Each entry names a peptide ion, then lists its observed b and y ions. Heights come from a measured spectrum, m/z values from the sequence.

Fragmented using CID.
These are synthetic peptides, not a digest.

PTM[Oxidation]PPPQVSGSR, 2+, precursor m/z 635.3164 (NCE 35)
346.143	17	b3
406.204	2	y4
414.222	9	y8++
443.196	2	b4
462.749	19	y9++
505.273	1	y5
536.266	35	y10++
540.249	1	b5
586.790	3	y11++
730.384	2	y7
827.437	9	y8
864.428	1	b8
924.490	100	y9
1071.525	2	y10

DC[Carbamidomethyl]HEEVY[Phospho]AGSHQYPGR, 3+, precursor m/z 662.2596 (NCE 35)
276.065	7	b2
310.661	1	y5++
329.193	16	y3
379.191	11	y6++
413.124	8	b3
422.707	3	y7++
451.217	6	y8++
486.736	8	y9++
492.257	22	y4
507.157	2	b7++
542.166	12	b4
571.186	100	b9++
608.251	18	y10++
614.702	2	b10++
620.315	26	y5
671.209	3	b5
683.232	6	b11++
722.306	11	y12++
747.261	16	b12++
757.374	6	y6
770.277	10	b6
786.828	27	y13++
828.793	11	b13++
844.406	2	y7
855.357	24	y14++
877.319	2	b14++
901.427	6	y8
905.830	2	b15++
935.372	2	y15++
972.465	3	y9
1013.307	10	b7
1084.344	3	b8
1141.366	2	b9

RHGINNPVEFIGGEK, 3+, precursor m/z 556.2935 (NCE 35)
232.640	1	b4++
276.155	1	y2
289.662	4	b5++
294.167	5	b2
325.679	1	y6++
333.177	6	y3
346.683	49	b6++
351.189	3	b3
390.198	15	y4
395.209	44	b7++
444.744	43	b8++
464.273	8	b4
488.261	55	y9++
503.282	9	y5
509.265	48	b9++
545.282	18	y10++
578.316	9	b5
582.799	14	b10++
602.304	5	y11++
639.341	11	b11++
650.351	31	y6
658.846	2	y12++
667.852	5	b12++
687.357	4	y13++
692.359	35	b6
696.363	3	b13++
760.884	3	b14++
779.393	100	y7
878.462	9	y8
888.480	3	b8
975.515	17	y9

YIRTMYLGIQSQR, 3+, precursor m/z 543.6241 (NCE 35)
175.119	7	y1
217.132	2	b3++
259.638	7	y4++
277.155	4	b2
303.178	11	y2
316.180	10	y5++
333.176	3	b5++
344.690	11	y6++
390.210	44	y3
401.233	17	y7++
414.707	10	b6++
433.256	10	b3
471.249	47	b7++
482.764	7	y8++
499.760	28	b8++
518.268	100	y4
534.303	50	b4
548.284	2	y9++
556.302	36	b9++
598.808	2	y10++
620.331	39	b10++
631.352	12	y5
663.847	17	b11++
665.344	9	b5
676.859	10	y11++
688.374	50	y6
727.877	11	b12++
733.401	2	y12++
801.458	6	y7
828.407	19	b6
941.491	18	b7
998.513	23	b8
1111.597	4	b9